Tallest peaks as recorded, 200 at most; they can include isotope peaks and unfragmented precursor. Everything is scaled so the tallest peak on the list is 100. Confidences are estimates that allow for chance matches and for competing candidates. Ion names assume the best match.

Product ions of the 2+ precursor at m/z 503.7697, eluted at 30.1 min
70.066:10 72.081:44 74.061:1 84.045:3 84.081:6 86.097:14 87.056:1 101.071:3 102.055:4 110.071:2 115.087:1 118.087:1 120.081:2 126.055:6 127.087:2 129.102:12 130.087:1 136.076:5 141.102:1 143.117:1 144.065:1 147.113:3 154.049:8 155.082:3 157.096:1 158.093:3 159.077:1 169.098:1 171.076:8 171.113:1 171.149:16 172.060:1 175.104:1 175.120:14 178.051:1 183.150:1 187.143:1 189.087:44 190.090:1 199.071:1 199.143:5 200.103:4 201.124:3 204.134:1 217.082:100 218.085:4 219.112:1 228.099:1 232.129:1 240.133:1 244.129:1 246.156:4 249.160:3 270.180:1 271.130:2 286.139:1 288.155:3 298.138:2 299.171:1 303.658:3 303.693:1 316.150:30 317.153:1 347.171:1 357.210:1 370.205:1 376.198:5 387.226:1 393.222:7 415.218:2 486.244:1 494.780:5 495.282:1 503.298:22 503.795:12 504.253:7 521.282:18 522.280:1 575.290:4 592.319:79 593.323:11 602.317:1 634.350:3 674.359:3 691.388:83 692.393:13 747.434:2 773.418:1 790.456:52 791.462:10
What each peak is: 217.082: b(2), 691.388: y(6), 592.319: y(5), 790.456: y(7), 189.087: a(2), 72.081: immonium V, 316.150: b(3), 521.282: y(4), 171.149: internal-VV-CO, 175.120: y(1), 692.393: y(6)+i, 593.323: y(5)+i, 791.462: y(7)+i, 393.222: y(3), 199.143: internal-VV, 376.198: y(3)-NH3, 102.055: immonium E, 200.103: internal-AQ, 575.290: y(5)-NH3, 218.085: b(2)+i, 246.156: y(2), 101.071: immonium Q, 84.045: immonium E-H2O, 288.155: a(3), 158.093: y(1)-NH3, 674.359: y(6)-NH3, 120.081: immonium F, 415.218: b(4), 298.138: b(3)-H2O, 299.171: internal-VAQ, 347.171: internal-AQF, 317.153: b(3)+i, 143.117: internal-VA-CO, 171.113: internal-VA, 387.226: a(4), 270.180: internal-VVA, 219.112: internal-FA, 199.071: b(2)-H2O, 190.090: a(2)+i
Suggested sequence: SEVVAQFAR
How sure: 0.99
Monoisotopic mass: 1005.5243 Da; Precursor error: +0.5 ppm; Intensity explained: 77%; Bonds covered: 7 of 8; Protein: Small ribosomal subunit protein uS15 (rpsO, A0A095G4H4); Protein positions: 9-17; Observed mass: 1005.525 Da

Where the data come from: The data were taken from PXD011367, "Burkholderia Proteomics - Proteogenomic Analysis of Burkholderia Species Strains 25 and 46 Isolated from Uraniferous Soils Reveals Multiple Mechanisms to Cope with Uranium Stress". The biological material was derived from Burkholderia sp. H5.7(2011). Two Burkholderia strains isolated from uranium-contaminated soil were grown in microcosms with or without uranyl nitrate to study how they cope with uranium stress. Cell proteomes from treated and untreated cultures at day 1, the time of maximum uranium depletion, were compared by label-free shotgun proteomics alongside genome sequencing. Sample conditions: strain: SRS-46; genome: SAMN08567954; material: cells; treatment: uranyl nitrate; dose: 1000 µM uranium; time: 1 day; medium: 4 M medium with 0.04% yeast extract. Cleavage enzyme: trypsin. The instrument in this experiment was Q Exactive.